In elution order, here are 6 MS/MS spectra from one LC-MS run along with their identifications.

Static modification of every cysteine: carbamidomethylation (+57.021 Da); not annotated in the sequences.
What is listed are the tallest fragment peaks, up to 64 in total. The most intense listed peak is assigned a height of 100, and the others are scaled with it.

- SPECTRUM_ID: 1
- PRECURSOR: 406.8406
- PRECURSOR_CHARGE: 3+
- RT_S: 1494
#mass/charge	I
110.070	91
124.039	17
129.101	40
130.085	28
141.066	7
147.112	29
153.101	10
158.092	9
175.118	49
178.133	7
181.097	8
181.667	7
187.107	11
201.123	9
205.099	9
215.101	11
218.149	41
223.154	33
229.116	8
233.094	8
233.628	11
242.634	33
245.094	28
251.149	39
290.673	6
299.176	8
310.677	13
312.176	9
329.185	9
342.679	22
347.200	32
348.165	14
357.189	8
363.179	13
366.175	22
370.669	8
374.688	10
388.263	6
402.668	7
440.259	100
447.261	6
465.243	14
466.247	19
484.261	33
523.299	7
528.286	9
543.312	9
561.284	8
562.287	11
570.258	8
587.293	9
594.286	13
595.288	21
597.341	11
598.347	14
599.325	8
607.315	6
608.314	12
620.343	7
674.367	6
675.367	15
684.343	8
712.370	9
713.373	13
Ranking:
1) DGELSM[Oxidation]EEHR [good, 90%]
Modified residues: oxidation on M6 | Bond coverage: 4 of 9 | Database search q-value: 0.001
Ions assigned: 110.07 -> H immonium | 158.09 -> y1-NH3 | 175.12 -> y1 | 312.18 -> y2 | 370.67 -> y6-CH4SO²⁺ | 402.67 -> y6²⁺ | 570.26 -> y4

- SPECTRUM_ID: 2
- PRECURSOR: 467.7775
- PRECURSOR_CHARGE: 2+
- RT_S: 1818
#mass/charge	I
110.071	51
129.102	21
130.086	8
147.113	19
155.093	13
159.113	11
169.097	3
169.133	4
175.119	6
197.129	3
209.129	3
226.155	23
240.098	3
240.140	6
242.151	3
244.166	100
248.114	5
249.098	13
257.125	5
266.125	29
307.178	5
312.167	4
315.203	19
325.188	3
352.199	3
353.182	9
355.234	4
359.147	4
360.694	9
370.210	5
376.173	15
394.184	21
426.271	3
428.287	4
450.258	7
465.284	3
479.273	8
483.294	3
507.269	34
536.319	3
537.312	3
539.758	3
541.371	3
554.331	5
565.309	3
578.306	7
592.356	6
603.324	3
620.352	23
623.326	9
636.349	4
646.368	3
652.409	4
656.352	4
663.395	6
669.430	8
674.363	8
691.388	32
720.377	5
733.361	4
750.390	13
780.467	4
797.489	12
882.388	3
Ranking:
1) HQQILAPK [firm, 99%]
Modified residues: none | Bond coverage: 7 of 7 | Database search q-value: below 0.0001
Ions assigned: 110.07 -> H immonium | 129.10 -> y1-H2O | 130.09 -> y1-NH3 | 147.11 -> y1 | 169.10 -> AP internal | 226.16 -> y2-H2O | 242.15 -> QI internal | 244.17 -> y2 | 248.11 -> b2-H2O | 249.10 -> b2-NH3 | 257.13 -> QQ internal | 266.13 -> b2 | 315.20 -> y3 | 355.23 -> QIL internal | 370.21 -> QQI internal | 376.17 -> b3-H2O | 394.18 -> b3 | 426.27 -> QILA internal | 428.29 -> y4 | 479.27 -> a4 | 483.29 -> QQIL internal | 507.27 -> b4 | 541.37 -> y5 | 592.36 -> a5 | 603.32 -> b5-NH3 | 620.35 -> b5 | 652.41 -> y6-NH3 | 663.40 -> a6 | 669.43 -> y6 | 674.36 -> b6-NH3 | 691.39 -> b6 | 780.47 -> y7-NH3 | 797.49 -> y7

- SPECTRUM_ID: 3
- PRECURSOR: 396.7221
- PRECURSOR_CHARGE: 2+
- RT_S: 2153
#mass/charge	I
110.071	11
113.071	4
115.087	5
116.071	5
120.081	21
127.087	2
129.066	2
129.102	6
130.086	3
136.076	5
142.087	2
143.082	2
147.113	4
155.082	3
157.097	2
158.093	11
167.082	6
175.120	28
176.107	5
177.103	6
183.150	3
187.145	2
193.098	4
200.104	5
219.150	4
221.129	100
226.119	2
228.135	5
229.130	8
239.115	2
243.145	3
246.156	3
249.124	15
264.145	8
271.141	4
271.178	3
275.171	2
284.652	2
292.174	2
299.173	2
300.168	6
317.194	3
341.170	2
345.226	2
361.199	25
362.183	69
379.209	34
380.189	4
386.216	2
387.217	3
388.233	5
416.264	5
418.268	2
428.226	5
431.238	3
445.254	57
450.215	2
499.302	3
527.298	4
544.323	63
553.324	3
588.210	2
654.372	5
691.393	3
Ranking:
1) TFVGAAAR [firm, 99%]
Modified residues: none | Bond coverage: 7 of 7 | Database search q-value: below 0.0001
Ions assigned: 115.09 -> AA-CO internal | 120.08 -> F immonium | 129.07 -> GA internal | 129.10 -> VG-CO internal | 143.08 -> AA internal | 157.10 -> VG internal | 158.09 -> y1-NH3 | 175.12 -> y1 | 200.10 -> GAA internal | 221.13 -> a2 | 228.14 -> VGA internal | 229.13 -> y2-NH3 | 246.16 -> y2 | 249.12 -> b2 | 271.14 -> GAAA internal | 299.17 -> VGAA internal | 300.17 -> y3-NH3 | 317.19 -> y3 | 388.23 -> y4 | 428.23 -> y5-NH3 | 445.25 -> y5 | 527.30 -> y6-NH3 | 544.32 -> y6 | 691.39 -> y7

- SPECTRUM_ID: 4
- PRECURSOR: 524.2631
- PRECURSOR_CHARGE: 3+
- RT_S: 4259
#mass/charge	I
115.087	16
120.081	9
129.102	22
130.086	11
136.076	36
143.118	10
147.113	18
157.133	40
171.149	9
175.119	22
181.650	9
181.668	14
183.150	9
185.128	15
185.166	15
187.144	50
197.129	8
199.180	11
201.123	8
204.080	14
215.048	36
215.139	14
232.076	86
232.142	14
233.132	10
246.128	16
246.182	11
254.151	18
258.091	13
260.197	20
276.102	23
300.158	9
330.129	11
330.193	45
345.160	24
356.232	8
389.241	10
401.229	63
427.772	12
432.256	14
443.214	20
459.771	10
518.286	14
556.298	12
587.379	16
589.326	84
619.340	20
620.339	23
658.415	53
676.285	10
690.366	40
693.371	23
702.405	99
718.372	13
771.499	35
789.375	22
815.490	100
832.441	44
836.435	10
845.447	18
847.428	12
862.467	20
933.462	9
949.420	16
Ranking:
1) KDFVAEYEGQSAVK [good, 90%]
Modified residues: none | Bond coverage: 4 of 13 | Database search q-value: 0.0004
Ions assigned: 120.08 -> F immonium | 129.10 -> y1-H2O | 130.09 -> y1-NH3 | 136.08 -> Y immonium | 147.11 -> y1 | 246.18 -> y2 | 589.33 -> y6 | 718.37 -> y7
Probably mixed in: ACIIAEELK, 2+, precursor 523.78. Ions: 232.08 -> b2 | 260.20 -> y2 | 345.16 -> b3 | 389.24 -> y3 | 702.41 -> y6 | 815.49 -> y7

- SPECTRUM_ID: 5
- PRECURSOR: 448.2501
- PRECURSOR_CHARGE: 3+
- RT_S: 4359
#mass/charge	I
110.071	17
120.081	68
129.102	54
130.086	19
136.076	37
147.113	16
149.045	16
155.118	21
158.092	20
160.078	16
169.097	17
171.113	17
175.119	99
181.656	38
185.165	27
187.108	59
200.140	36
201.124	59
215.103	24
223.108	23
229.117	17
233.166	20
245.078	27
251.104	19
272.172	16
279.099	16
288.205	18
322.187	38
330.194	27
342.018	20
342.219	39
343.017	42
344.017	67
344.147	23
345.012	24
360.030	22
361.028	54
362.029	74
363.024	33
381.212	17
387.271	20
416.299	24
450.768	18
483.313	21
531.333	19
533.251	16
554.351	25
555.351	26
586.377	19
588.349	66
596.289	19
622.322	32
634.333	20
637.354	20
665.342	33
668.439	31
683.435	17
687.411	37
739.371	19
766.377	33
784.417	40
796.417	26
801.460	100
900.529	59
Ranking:
1) VEDVVNVGDKLR [firm, 99%]
Modified residues: none | Bond coverage: 10 of 11 | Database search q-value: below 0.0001
Ions assigned: 158.09 -> y1-NH3 | 175.12 -> y1 | 200.14 -> y3-NH3²⁺ | 201.12 -> a2 | 229.12 -> b2 | 288.21 -> y2 | 344.15 -> b3 | 416.30 -> y3 | 450.77 -> y8²⁺ | 531.33 -> y4 | 588.35 -> y5 | 687.41 -> y6 | 801.46 -> y7 | 900.53 -> y8

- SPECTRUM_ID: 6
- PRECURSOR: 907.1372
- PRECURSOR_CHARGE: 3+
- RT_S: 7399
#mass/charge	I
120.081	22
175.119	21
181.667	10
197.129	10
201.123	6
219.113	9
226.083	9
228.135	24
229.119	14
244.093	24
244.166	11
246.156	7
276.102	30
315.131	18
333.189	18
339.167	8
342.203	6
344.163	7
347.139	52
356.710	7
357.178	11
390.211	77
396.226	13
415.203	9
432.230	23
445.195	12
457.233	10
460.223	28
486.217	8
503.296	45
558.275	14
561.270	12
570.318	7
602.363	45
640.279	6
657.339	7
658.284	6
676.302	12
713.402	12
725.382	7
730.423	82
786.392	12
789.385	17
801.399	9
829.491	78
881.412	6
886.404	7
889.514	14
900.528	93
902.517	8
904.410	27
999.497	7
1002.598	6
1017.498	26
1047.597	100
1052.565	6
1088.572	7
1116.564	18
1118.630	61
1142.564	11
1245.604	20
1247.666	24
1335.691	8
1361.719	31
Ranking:
1) AGM[Oxidation]AITDIDLVEINEAFAVQVLGSAR [firm, 99%]
Modified residues: oxidation on M3 | Bond coverage: 23 of 25 | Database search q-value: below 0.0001
Ions assigned: 120.08 -> F immonium | 175.12 -> y1 | 201.12 -> DI-CO internal | 219.11 -> AF internal | 226.08 -> NE-H2O internal | 228.14 -> IN internal | 229.12 -> DI internal | 244.09 -> NE internal | 246.16 -> y2 | 276.10 -> b3 | 315.13 -> NEA internal | 333.19 -> y3 | 339.17 -> EIN-H2O internal | 342.20 -> IDL internal | 347.14 -> b4 | 356.71 -> y7-H2O²⁺ | 357.18 -> EIN internal | 390.21 -> y4 | 396.23 -> b5-CH4SO | 432.23 -> a5 | 445.20 -> TDID internal | 457.23 -> DIDL internal | 460.22 -> b5 | 486.22 -> EINE internal | 503.30 -> y5 | 561.27 -> b6 | 602.36 -> y6 | 658.28 -> b7-H2O | 676.30 -> b7 | 713.40 -> y7-NH3 | 725.38 -> b8-CH4SO | 730.42 -> y7 | 789.39 -> b8 | 829.49 -> y8 | 886.40 -> b9-H2O | 900.53 -> y9 | 904.41 -> b9 | 1017.50 -> b10 | 1047.60 -> y10 | 1052.57 -> b11-CH4SO | 1088.57 -> a11 | 1116.56 -> b11 | 1118.63 -> y11 | 1245.60 -> b12 | 1247.67 -> y12 | 1361.72 -> y13

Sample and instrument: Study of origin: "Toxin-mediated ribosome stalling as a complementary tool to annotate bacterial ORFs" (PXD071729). The analysed material came from Mycobacterium tuberculosis H37Rv. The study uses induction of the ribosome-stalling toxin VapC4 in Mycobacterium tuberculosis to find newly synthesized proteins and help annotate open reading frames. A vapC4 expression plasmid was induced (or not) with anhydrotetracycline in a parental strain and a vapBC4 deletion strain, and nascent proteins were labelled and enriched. Protein digestion was performed with trypsin. Spectra were acquired on Orbitrap Eclipse.